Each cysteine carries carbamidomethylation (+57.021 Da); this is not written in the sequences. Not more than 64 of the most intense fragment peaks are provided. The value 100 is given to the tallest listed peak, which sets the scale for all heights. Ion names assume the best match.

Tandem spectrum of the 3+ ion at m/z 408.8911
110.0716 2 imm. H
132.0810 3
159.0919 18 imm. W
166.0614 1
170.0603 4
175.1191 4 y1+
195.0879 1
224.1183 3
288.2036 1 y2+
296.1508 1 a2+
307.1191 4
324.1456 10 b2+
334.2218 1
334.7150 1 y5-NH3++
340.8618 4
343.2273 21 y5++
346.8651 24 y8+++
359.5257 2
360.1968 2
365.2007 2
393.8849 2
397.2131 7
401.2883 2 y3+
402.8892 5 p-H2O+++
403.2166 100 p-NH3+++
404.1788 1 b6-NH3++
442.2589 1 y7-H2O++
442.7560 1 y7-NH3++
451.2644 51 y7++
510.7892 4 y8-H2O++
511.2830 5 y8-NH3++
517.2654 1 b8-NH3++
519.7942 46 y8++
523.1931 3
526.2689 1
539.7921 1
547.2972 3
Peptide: WHSEQRLLR [secure]
Modified residues: none; Molecular formula: C54H85N19O14; Matched intensity: 87%; Bonds covered: 6 of 8; Residues the ladder does not order: S3-E4, Q5-R6

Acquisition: The method of fragmentation was HCD. No biological sample was used; the peptides were synthesised.